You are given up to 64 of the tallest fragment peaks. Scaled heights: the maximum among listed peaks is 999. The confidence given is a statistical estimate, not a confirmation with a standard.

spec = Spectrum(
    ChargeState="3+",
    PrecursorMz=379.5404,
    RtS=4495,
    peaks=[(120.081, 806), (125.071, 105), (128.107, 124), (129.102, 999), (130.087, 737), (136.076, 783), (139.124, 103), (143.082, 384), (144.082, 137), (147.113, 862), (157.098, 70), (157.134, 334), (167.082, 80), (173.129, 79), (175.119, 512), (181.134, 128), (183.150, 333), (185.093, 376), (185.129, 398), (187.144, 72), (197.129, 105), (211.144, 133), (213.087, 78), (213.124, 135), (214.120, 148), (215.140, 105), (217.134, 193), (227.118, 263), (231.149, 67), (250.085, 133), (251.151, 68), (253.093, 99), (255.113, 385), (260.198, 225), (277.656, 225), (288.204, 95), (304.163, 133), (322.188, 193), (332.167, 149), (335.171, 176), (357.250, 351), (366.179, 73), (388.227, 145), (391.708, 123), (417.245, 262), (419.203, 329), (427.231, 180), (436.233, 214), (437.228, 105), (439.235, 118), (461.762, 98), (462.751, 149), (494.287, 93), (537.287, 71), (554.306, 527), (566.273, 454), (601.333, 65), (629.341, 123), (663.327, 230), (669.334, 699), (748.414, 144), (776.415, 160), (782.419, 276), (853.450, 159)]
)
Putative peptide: (ac)-VAAAIDHLER
ID confidence: 80%
What each peak is:
175.12,y1
304.16,y2
417.25,y3
554.31,y4
277.66,y4(2+)
669.33,y5
335.17,y5(2+)
782.42,y6
391.71,y6(2+)
853.45,y7
427.23,y7(2+)
462.75,y8(2+)
213.12,b2
185.13,a2
214.12,internal-AAA
366.18,internal-IDH

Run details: The specimen is from Bombyx mori. Protease used: trypsin. Acquisition: HCD on Orbitrap Exploris 480.